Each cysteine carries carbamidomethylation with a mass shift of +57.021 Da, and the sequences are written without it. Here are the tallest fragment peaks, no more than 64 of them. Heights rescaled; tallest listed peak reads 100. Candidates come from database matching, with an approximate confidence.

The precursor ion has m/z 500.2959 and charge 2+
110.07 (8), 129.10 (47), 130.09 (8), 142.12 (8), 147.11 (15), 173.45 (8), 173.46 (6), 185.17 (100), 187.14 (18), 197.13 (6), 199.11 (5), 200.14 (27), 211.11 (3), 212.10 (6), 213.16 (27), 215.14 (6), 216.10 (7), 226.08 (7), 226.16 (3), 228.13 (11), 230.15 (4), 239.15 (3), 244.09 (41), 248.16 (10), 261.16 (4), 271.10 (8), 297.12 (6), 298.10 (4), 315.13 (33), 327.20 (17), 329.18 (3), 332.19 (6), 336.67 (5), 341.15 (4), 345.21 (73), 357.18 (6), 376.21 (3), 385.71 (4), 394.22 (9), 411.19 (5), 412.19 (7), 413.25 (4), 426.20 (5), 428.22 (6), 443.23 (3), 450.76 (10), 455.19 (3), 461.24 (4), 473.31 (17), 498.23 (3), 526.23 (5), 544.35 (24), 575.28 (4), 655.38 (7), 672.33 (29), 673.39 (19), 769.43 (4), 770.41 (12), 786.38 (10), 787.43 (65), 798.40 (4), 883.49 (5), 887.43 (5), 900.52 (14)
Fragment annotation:
y1+ 147.11
y2+ 248.16
y3+ 345.21
y4+ 473.31
y5+ 544.35
y6+ 673.39
y7+ 787.43
y7++ 394.22
y8+ 900.52
y8++ 450.76
b2+ 213.16
b3+ 327.20
b6+ 655.38
y1-H2O+ 129.10
y1-NH3+ 130.09
y2-H2O+ 230.15
y7-H2O+ 769.43
y7-NH3+ 770.41
y7-NH3++ 385.71
y8-NH3+ 883.49
a2+ 185.17
int PT 199.11
int AK 200.14
int NE-CO 216.10
int NE-H2O 226.08
int KP 226.16
int LN 228.13
int NE 244.09
int NEA-H2O 297.12
int NEA 315.13
int EAK 329.18
int LNE 357.18
int LNEA 428.22
int NEAK 443.23
ID: VLNEAKPTK (near certain)
Modifications: none; Mass error: +1.2 ppm; Bonds covered: 8 of 8; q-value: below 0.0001; From protein: SPFH/Band 7/PHB domain protein (HMPREF0397_1662, D5REM7); Measured neutral mass: 998.577 Da; Order not fixed by the main ion series: none

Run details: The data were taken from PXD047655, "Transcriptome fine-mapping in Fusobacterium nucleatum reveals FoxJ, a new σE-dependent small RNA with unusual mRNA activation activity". The material is from Fusobacterium nucleatum subsp. nucleatum ATCC 23726. Digestion was done with trypsin. Note that the data were acquired on Orbitrap Fusion with HCD fragmentation.